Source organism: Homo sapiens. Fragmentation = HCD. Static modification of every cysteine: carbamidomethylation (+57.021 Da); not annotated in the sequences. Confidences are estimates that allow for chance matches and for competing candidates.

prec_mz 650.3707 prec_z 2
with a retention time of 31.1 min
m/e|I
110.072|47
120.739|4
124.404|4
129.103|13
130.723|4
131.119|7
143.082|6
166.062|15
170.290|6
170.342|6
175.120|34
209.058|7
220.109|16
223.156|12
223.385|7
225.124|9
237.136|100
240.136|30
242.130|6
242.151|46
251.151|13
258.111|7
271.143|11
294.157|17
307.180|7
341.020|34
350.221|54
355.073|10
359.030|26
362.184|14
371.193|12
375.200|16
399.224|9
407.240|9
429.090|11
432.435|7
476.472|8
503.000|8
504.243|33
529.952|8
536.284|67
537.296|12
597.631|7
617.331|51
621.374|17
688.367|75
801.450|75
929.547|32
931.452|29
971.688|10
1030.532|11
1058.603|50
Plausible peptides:
* IQEKLAIEAER (prob. 99%)
Cleavages seen: 8 of 10; Protein match: Coiled-coil domain-containing protein 50 (CCDC50, Q8IVM0); Residues: 91-101; Measured neutral mass: 1298.727 Da; Residues the ladder does not order: I1-Q2, A9-E10
Fragment assignments: 175.120 -> y1; 375.200 -> y3; 504.243 -> y4; 617.331 -> y5; 688.367 -> y6; 801.450 -> y7; 929.547 -> y8; 242.151 -> b2; 371.193 -> b3; 225.124 -> b2-NH3